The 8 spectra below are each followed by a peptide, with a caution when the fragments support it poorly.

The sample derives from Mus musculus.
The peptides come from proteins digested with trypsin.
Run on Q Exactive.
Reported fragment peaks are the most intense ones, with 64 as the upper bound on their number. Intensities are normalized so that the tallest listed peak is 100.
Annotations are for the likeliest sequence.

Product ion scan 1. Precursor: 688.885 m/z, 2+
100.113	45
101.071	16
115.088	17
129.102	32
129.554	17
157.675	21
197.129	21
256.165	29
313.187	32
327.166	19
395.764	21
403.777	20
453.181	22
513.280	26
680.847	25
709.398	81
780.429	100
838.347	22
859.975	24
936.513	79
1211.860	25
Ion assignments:
  101.071 immonium Q
  115.088 a2
  129.102 y1-H2O
  197.129 internal PV
  256.165 b3
  313.187 b4
  513.280 y4
  709.398 y6
  780.429 y7
  936.513 y9
Matches:
  AALGQGVAPVHTQK (high, 90%)
PTMs: none | Molecular formula: C60H101N19O18 | Share of listed intensity explained: 62%

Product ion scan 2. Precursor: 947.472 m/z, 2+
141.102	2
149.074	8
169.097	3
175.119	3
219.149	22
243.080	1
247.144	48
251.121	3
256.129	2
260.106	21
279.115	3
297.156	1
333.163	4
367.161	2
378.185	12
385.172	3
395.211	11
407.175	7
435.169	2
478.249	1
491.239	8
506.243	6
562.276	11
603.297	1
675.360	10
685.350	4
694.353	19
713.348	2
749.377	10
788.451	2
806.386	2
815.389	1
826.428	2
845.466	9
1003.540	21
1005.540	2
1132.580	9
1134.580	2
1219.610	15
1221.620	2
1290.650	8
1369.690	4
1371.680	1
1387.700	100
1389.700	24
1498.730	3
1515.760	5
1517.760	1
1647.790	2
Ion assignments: no assignments
Matches: none found

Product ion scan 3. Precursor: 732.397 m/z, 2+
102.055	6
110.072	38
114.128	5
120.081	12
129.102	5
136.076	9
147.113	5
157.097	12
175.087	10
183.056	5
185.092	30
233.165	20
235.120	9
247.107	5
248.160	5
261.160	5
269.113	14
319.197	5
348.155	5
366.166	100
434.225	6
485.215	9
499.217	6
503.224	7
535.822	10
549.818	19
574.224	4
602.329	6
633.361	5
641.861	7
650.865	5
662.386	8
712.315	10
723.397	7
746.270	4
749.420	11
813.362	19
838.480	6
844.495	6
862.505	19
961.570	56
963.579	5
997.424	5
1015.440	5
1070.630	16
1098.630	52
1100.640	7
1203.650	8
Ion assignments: no assignments
Matches: unidentified

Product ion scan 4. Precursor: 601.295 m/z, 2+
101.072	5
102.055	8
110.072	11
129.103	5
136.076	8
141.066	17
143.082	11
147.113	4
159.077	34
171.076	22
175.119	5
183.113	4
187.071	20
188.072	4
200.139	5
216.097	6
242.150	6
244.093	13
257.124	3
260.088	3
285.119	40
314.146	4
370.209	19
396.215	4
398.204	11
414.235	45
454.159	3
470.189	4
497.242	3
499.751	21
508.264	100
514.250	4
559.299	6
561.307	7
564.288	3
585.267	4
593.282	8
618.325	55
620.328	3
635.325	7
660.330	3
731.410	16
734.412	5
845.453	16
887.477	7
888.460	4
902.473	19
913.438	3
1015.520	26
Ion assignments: no assignments
Matches: no confident match

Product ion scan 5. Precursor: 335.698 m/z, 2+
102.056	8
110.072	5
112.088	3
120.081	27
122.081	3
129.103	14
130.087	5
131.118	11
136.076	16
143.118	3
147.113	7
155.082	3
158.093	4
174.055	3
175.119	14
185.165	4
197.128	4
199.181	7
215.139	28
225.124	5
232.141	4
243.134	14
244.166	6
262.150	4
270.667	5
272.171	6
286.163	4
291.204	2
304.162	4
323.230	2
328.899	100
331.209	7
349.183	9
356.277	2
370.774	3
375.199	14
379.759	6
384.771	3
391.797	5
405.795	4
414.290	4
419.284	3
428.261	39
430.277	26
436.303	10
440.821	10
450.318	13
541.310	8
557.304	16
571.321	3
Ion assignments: no assignments
Matches: none found

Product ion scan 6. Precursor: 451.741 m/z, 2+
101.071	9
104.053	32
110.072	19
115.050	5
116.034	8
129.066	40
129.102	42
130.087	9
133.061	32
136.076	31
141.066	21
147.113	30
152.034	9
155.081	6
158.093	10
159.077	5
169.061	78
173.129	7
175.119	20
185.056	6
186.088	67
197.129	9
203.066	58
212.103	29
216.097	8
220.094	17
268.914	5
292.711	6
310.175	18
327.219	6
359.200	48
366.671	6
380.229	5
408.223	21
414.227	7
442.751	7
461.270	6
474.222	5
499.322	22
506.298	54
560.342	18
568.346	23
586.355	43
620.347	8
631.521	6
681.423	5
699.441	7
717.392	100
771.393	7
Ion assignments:
  101.071 immonium Q
  129.102 y1-H2O
  130.087 y1-NH3
  136.076 immonium Y
  147.113 y1
  158.093 a2
  169.061 b2-NH3
  186.088 b2
  197.129 internal PV
  212.103 internal PN
  310.175 y2
  359.200 y6²⁺
  408.223 internal PNPV
  506.298 y4
  620.347 y5
  717.392 y6
Matches:
  GQPNPVYK (high, 85%)
PTMs: none | Molecular formula: C41H63N11O12 | Share of listed intensity explained: 54%

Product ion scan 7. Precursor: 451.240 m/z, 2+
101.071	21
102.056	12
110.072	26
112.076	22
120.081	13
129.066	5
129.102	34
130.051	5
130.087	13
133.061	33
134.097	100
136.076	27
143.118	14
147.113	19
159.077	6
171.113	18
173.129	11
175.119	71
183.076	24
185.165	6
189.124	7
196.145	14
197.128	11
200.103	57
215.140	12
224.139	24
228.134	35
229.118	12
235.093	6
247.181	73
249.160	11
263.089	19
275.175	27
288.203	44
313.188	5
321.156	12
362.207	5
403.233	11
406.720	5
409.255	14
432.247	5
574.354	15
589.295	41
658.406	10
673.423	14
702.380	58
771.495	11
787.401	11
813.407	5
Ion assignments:
  101.071 immonium Q
  102.056 immonium E
  175.119 y1
  183.076 b2-NH3
  200.103 b2
  288.203 y2
  313.188 b3
  403.233 y3
  406.720 y7-H2O²⁺
  589.295 y5
  702.380 y6
  813.407 y7-NH3
Matches:
  AQLGEDIR (moderate, 80%)

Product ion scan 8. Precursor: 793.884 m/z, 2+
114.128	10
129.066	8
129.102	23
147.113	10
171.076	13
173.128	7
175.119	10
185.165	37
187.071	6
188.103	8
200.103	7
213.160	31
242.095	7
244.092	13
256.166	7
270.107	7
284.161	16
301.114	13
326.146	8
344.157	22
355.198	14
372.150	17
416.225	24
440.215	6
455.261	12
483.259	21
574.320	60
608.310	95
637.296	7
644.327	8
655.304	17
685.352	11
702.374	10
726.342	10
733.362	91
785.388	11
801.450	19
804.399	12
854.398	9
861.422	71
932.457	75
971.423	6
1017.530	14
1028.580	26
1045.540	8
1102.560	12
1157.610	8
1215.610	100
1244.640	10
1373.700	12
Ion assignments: no assignments
Matches: unassigned